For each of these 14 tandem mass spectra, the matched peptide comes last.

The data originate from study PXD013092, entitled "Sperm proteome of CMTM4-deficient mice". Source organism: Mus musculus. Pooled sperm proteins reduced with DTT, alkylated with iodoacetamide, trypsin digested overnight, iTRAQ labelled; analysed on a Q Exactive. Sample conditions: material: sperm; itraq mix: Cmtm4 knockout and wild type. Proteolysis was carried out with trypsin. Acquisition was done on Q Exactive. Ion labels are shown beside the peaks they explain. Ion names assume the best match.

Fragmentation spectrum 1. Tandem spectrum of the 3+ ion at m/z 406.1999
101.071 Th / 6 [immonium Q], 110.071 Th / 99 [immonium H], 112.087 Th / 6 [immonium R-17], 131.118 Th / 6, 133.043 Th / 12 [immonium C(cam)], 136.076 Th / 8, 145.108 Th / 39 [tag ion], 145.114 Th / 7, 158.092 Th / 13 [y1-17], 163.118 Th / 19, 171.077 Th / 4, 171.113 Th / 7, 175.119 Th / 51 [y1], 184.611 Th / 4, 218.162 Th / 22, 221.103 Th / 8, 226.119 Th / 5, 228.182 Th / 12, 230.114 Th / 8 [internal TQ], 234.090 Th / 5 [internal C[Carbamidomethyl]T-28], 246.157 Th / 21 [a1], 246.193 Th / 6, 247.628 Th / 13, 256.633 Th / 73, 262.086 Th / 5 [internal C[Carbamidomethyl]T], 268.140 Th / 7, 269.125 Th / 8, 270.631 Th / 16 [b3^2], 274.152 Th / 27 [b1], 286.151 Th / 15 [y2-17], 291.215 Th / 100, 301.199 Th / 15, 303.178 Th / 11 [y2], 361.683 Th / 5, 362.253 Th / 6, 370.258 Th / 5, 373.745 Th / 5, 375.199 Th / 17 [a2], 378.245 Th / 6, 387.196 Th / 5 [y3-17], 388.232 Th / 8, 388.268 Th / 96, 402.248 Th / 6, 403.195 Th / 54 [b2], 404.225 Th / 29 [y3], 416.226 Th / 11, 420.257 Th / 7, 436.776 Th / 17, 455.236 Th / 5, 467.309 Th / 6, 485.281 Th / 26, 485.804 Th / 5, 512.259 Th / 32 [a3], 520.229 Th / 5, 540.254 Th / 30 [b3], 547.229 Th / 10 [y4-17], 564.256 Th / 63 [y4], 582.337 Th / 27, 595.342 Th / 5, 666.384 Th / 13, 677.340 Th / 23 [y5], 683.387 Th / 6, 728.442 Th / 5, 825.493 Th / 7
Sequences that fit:
1) [iTRAQ4plex]-EEHLC[Carbamidomethyl]TQR (confidence 0.99)

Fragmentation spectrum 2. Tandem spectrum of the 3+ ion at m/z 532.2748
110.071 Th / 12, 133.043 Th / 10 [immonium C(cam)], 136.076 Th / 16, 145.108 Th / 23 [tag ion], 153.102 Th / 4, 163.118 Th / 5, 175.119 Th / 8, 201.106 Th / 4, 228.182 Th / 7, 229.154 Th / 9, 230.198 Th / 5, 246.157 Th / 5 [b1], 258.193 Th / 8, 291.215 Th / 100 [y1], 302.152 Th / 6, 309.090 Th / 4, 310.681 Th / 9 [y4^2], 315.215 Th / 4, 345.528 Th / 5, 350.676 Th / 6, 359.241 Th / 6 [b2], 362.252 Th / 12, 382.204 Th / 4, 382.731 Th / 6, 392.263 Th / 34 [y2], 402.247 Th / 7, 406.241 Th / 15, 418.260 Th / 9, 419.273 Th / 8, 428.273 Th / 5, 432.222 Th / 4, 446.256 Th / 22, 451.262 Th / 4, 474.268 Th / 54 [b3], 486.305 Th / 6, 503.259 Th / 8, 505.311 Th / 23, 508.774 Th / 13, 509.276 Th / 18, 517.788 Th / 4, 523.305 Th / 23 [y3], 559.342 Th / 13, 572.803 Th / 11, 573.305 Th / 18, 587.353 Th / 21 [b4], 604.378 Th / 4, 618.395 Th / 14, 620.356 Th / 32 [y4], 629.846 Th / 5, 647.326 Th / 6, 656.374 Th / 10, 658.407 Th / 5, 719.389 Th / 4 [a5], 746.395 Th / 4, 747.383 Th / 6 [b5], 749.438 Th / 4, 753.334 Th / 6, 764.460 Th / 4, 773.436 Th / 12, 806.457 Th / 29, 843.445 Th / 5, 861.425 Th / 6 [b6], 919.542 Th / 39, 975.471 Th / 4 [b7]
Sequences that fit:
1) [iTRAQ4plex]-TIDLC[Carbamidomethyl]NNPMTK[iTRAQ4plex] (confidence 0.99)

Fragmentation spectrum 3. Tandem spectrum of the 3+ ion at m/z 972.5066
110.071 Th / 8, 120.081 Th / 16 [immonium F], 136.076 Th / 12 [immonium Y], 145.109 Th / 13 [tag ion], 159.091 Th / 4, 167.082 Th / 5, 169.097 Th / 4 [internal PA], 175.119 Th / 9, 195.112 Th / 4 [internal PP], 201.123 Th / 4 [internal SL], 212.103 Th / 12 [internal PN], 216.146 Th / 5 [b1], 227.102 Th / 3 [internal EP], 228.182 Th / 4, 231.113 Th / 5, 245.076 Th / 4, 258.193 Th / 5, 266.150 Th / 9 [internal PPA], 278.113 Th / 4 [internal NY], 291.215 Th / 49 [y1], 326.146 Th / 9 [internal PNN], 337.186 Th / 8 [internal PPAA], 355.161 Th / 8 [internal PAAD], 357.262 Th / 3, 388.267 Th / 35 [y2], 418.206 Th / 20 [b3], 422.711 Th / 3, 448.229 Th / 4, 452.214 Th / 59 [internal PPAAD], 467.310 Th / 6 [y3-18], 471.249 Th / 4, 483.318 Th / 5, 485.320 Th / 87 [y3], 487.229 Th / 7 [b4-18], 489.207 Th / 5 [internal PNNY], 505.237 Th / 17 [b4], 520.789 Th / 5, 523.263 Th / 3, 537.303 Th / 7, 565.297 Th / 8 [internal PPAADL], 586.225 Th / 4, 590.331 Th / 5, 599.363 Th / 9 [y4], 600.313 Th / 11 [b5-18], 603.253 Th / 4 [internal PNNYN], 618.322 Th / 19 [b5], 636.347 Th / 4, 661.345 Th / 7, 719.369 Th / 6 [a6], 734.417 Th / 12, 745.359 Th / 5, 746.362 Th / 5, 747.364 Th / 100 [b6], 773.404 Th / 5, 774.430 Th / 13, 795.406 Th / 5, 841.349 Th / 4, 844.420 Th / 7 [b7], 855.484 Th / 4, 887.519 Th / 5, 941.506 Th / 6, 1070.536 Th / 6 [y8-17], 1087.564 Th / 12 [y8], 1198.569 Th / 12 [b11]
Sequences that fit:
1) [iTRAQ4plex]-ASDSLEPPAADLFTGVLPNNYNPPK[iTRAQ4plex] (confidence 0.99)

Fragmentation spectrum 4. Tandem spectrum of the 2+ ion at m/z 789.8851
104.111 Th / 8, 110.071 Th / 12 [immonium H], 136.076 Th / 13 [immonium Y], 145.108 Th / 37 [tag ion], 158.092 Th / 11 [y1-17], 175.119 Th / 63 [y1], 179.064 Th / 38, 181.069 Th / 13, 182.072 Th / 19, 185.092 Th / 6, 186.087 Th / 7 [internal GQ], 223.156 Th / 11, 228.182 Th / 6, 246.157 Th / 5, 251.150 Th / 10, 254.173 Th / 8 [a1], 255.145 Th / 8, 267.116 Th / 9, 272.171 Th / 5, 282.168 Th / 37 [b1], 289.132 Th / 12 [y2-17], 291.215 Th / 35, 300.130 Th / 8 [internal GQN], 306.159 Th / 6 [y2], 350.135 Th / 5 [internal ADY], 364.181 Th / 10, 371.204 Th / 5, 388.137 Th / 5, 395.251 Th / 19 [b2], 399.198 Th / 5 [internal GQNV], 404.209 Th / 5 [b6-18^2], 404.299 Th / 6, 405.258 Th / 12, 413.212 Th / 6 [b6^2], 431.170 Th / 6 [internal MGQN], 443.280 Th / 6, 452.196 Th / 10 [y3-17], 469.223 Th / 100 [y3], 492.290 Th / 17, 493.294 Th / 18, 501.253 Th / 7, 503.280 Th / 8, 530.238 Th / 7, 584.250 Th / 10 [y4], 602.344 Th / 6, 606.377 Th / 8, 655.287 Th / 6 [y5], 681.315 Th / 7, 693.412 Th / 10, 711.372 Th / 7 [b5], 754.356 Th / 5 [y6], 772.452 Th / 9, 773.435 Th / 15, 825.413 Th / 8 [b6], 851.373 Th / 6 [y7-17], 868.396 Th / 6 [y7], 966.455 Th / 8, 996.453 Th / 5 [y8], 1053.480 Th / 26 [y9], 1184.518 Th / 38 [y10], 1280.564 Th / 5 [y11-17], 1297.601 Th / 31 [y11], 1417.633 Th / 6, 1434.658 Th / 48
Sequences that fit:
1) [iTRAQ4plex]-HIMGQNVADYMR (confidence 0.99)

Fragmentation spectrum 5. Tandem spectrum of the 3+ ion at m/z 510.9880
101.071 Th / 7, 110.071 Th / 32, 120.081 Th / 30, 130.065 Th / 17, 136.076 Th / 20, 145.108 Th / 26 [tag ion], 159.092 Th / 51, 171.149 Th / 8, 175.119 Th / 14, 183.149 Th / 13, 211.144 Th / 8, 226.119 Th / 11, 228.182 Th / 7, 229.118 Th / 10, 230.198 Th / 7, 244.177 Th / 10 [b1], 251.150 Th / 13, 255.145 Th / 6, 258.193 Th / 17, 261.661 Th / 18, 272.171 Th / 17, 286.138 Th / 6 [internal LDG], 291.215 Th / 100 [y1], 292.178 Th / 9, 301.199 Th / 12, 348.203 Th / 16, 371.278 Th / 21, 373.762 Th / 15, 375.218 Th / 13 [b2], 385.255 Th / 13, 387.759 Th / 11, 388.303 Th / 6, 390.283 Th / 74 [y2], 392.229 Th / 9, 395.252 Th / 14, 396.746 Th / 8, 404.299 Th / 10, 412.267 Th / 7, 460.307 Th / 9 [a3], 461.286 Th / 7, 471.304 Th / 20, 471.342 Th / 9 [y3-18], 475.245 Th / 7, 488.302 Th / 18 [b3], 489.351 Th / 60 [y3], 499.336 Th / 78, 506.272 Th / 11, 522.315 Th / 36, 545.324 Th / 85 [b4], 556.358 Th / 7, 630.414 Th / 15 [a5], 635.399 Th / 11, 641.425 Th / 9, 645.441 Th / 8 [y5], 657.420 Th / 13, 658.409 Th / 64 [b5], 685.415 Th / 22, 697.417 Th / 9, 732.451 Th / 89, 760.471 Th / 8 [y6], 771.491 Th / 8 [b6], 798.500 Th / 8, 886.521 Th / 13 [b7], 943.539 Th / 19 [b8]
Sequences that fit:
1) [iTRAQ4plex]-VMLGLLDGVVVK[iTRAQ4plex] (confidence 0.99)

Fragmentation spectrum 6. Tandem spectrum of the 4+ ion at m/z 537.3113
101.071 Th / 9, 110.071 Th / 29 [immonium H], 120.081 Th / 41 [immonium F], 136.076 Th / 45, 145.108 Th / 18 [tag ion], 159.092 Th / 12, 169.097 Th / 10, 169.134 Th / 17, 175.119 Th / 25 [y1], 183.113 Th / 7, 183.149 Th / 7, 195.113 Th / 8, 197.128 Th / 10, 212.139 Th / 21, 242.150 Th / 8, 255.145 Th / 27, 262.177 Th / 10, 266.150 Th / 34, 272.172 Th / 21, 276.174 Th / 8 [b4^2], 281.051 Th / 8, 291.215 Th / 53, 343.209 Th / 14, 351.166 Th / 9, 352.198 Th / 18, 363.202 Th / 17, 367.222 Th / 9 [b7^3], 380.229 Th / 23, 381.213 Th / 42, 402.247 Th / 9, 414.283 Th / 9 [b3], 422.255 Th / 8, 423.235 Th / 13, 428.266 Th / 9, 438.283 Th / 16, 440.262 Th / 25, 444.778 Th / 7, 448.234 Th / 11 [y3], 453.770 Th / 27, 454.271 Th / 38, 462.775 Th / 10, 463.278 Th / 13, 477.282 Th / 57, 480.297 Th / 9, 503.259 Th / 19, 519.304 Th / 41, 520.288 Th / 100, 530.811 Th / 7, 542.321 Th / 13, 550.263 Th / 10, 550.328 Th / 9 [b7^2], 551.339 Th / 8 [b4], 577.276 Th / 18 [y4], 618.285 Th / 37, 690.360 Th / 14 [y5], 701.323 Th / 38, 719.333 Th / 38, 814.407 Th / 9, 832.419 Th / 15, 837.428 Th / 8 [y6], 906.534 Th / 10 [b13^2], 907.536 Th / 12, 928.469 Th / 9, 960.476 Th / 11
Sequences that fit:
1) [iTRAQ4plex]-VLGHFEK[iTRAQ4plex]PLFLELC[Carbamidomethyl]R (confidence 0.90)

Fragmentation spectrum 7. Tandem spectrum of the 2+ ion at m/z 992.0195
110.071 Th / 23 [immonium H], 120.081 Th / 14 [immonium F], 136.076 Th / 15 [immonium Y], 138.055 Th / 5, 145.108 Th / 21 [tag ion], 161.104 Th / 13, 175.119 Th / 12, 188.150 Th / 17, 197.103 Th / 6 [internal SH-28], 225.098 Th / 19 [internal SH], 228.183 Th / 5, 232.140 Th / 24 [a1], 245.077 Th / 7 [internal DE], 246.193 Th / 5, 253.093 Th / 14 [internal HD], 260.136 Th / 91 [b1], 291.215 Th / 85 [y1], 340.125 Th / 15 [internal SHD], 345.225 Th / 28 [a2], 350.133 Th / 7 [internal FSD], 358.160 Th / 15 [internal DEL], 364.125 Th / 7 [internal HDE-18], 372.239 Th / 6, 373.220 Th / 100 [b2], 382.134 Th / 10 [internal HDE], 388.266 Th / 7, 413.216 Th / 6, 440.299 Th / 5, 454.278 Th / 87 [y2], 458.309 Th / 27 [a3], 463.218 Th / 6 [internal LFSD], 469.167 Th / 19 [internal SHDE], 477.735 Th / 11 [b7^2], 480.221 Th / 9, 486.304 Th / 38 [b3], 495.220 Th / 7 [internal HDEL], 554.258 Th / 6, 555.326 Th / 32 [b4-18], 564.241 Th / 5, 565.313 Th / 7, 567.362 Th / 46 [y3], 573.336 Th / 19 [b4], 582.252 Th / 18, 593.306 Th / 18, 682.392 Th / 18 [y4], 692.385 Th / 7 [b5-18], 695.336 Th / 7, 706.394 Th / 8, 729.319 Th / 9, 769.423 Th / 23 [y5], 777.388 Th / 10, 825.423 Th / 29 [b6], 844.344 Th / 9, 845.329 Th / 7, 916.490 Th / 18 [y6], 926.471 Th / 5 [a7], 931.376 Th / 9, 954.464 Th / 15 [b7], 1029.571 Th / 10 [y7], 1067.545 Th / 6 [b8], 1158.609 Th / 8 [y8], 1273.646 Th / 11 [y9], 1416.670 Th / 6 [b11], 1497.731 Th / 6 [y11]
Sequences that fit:
1) [iTRAQ4plex]-DLISHDELFSDIYK[iTRAQ4plex] (confidence 0.99)

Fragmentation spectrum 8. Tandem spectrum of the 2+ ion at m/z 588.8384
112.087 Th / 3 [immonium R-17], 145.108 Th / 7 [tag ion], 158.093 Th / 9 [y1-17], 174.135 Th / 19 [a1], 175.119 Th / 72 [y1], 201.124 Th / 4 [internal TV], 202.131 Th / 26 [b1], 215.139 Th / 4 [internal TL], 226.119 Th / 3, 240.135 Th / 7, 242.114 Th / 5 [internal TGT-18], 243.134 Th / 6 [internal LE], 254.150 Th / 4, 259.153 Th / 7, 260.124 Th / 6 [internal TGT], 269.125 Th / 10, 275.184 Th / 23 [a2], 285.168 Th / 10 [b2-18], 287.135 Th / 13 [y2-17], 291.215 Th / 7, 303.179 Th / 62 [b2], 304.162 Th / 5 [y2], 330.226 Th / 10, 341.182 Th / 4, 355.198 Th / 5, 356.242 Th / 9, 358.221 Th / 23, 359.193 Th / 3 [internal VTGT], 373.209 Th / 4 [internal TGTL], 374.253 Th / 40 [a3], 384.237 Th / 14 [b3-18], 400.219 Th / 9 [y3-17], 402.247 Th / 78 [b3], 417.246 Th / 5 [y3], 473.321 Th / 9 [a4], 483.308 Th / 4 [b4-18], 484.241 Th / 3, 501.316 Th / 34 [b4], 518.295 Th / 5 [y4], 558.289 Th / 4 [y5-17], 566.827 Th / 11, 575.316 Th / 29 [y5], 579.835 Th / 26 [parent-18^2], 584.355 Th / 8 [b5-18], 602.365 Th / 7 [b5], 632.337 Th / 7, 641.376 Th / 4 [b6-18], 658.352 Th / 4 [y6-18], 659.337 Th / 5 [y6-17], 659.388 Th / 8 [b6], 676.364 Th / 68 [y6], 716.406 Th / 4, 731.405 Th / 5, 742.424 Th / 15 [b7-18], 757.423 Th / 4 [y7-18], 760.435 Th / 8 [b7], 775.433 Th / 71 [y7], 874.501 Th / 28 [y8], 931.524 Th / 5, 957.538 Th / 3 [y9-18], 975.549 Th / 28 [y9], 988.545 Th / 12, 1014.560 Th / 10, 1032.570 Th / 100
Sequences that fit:
1) [iTRAQ4plex]-GTVVTGTLER (confidence 0.99)

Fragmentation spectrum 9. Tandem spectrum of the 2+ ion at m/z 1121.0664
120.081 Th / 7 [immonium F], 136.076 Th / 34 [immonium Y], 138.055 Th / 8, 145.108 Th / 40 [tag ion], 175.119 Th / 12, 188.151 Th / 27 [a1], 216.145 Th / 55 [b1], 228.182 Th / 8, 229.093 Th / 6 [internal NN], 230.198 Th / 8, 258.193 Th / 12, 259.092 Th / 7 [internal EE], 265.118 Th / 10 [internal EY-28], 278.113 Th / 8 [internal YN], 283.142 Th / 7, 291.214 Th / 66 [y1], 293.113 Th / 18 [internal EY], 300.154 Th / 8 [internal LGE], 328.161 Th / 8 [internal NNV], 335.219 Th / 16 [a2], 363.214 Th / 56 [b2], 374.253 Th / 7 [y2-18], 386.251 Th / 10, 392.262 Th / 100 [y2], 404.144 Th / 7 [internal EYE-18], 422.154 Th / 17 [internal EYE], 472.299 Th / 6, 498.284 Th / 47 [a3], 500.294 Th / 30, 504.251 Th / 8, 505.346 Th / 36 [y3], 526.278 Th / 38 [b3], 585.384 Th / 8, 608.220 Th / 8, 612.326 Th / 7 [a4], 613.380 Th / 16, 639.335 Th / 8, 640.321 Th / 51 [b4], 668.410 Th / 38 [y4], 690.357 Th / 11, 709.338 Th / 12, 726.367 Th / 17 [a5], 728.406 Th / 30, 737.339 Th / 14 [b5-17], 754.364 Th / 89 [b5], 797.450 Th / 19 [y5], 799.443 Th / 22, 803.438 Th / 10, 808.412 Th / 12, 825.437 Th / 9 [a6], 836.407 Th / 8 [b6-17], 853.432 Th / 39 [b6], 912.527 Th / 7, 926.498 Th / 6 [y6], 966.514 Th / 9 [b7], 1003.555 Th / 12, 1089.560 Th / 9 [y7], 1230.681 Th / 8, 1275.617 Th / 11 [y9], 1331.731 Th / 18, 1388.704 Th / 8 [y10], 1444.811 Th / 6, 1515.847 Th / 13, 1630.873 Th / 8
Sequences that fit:
1) [iTRAQ4plex]-AFYNNVLGEYEEYITK[iTRAQ4plex] (confidence 0.99)

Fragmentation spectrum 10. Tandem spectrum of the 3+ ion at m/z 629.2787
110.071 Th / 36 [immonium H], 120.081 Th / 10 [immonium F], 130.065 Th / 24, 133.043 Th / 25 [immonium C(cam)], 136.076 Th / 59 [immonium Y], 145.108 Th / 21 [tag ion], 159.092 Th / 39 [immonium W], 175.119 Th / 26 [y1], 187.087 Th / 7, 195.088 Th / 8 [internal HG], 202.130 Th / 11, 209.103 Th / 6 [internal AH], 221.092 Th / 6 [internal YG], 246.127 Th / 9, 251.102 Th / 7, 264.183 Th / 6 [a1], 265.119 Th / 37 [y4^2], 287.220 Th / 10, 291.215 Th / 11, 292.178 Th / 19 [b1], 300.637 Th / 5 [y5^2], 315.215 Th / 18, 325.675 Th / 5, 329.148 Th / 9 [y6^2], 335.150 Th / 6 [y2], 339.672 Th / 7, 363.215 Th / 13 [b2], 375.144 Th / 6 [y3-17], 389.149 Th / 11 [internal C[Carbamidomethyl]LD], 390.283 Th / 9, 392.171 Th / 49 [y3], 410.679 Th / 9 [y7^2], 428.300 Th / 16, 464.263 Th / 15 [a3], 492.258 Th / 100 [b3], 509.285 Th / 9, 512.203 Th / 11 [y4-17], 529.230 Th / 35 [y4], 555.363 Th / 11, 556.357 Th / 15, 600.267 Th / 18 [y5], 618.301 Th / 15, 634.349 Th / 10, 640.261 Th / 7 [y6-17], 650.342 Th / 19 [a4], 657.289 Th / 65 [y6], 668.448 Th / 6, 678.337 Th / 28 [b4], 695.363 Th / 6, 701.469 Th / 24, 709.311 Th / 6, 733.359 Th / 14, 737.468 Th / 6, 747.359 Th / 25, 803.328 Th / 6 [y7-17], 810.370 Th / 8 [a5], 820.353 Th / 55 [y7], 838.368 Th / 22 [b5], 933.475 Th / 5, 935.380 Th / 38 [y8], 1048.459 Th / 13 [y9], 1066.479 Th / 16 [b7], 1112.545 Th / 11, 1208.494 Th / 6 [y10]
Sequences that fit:
1) [iTRAQ4plex]-FAEWC[Carbamidomethyl]LDYGAHGC[Carbamidomethyl]R (confidence 0.99)

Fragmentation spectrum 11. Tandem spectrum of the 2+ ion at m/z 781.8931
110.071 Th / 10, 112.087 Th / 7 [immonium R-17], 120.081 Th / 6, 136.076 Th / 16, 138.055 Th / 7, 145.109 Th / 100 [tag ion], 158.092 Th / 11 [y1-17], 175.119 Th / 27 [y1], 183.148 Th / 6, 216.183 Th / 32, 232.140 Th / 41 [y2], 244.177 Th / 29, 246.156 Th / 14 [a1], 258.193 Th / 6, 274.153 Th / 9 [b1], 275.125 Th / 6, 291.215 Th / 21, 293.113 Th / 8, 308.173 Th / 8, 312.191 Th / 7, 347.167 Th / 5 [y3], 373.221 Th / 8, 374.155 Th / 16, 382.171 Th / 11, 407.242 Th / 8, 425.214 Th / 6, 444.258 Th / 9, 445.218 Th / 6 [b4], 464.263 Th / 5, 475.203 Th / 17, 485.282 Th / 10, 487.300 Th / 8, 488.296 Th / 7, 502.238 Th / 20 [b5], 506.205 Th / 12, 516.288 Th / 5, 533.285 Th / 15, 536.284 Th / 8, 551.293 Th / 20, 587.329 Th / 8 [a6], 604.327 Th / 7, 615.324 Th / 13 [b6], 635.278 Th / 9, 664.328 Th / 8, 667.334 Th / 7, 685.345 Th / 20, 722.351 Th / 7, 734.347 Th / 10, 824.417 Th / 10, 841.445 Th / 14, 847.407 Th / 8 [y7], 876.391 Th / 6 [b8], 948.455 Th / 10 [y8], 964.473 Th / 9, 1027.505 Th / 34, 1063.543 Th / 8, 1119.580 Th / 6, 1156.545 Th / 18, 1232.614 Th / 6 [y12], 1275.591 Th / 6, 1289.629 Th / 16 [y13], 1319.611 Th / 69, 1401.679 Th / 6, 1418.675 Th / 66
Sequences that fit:
1) [iTRAQ4plex]-EGGGGITC[Carbamidomethyl]VLQDGR (confidence 0.90)

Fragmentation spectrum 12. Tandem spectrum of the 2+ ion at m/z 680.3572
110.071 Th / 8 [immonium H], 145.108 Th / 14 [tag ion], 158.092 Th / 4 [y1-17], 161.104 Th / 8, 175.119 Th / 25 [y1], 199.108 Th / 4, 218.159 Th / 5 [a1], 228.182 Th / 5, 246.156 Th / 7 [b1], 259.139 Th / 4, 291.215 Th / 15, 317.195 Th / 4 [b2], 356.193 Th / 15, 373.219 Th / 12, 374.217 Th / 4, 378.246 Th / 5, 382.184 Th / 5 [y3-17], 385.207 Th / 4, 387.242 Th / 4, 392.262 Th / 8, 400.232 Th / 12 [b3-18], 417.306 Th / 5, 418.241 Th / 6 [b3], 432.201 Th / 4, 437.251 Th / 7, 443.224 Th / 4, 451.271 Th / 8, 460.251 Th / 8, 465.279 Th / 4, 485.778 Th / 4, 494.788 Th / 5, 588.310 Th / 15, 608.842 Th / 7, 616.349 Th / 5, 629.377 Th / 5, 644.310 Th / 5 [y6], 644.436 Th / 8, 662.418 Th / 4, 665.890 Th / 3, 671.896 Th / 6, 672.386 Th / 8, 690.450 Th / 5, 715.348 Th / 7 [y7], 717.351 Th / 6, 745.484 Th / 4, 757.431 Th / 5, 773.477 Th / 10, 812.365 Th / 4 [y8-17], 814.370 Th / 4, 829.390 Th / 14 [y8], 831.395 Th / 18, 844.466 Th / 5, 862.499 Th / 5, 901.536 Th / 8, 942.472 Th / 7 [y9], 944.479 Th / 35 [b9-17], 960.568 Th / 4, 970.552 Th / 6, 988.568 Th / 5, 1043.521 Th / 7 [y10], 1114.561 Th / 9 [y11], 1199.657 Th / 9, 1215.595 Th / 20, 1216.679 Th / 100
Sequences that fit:
1) [iTRAQ4plex]-TATINASASHSR (confidence 0.99)

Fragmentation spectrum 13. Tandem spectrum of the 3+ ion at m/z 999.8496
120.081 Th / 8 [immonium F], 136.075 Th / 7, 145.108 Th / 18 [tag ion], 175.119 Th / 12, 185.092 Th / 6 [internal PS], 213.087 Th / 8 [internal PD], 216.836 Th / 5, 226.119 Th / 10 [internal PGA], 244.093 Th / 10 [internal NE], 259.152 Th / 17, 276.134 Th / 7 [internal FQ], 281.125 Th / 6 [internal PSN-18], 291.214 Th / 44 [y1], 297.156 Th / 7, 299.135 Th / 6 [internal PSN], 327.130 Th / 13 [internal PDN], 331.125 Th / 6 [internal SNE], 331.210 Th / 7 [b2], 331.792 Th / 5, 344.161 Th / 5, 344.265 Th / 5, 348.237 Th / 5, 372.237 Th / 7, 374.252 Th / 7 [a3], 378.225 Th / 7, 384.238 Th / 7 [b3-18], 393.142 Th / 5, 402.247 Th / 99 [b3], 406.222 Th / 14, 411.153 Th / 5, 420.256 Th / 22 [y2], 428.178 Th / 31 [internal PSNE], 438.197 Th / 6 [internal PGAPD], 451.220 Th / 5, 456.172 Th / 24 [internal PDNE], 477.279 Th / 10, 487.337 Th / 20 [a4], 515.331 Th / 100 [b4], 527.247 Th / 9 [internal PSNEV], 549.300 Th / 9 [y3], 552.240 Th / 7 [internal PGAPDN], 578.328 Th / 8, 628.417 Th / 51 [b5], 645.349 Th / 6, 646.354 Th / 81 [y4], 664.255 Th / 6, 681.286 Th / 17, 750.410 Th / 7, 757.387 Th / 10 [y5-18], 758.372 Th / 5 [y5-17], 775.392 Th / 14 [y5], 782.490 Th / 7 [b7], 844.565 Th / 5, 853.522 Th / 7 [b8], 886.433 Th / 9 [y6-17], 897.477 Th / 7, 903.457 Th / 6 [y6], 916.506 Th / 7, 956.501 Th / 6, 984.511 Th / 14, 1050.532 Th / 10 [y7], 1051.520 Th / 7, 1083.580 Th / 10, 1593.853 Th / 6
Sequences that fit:
1) [iTRAQ4plex]-VSAILPGAPDNELPSNEVFQEPEEK[iTRAQ4plex] (confidence 0.99)

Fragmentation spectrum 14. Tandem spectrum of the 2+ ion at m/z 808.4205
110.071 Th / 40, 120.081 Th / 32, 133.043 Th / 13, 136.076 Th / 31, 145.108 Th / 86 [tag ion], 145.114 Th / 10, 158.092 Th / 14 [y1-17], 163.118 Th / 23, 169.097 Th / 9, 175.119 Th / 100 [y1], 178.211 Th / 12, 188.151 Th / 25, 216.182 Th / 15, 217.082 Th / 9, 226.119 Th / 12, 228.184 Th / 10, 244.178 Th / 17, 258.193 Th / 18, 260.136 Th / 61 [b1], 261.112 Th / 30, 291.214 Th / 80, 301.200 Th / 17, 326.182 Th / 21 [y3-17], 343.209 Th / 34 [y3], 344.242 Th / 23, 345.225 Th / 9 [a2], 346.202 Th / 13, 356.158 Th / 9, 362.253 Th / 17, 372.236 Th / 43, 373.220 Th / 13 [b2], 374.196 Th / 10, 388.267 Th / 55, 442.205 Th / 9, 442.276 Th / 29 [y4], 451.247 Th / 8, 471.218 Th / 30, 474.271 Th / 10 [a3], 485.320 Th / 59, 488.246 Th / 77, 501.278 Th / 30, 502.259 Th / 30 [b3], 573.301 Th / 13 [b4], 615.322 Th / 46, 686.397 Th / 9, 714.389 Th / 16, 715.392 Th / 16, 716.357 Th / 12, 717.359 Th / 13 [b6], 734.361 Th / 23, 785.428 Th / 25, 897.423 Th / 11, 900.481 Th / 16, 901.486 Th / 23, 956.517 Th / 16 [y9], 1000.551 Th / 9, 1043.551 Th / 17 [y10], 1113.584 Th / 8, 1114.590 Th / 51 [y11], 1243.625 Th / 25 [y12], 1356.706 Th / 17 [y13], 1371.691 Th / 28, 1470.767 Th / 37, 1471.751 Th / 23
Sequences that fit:
1) [iTRAQ4plex]-DLEASGSQLEVPAR (confidence 0.99)